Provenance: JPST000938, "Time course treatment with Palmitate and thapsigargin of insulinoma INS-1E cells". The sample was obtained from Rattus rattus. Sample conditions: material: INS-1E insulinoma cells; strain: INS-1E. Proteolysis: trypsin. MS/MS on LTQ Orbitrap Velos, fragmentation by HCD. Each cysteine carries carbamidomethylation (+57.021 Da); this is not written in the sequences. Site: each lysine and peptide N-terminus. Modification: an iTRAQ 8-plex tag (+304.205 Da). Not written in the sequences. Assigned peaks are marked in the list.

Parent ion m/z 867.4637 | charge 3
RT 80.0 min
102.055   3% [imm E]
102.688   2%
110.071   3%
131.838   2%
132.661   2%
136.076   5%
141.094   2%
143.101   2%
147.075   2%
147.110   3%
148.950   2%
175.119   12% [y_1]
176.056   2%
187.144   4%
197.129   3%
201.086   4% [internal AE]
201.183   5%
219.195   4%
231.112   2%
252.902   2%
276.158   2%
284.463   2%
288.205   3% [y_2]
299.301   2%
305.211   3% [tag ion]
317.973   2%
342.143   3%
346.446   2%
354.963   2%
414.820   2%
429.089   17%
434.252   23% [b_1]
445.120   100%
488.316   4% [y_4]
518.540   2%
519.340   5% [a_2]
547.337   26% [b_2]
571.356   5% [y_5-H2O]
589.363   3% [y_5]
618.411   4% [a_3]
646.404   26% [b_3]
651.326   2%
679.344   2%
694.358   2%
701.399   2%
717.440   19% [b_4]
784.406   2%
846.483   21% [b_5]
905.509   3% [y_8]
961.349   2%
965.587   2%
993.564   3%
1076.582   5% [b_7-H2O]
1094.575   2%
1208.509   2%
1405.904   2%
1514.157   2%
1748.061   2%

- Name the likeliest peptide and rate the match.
  ELVAEFTLTDNSANTTTSLLR, 99%

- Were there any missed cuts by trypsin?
  It has none.

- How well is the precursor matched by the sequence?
  We calculate m/z 867.4622, so the error is +1.7 ppm.

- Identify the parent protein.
  HEAT repeat containing 5B (Heatr5b, A0ABK0LGW6, Rattus norvegicus), residues 703 to 723.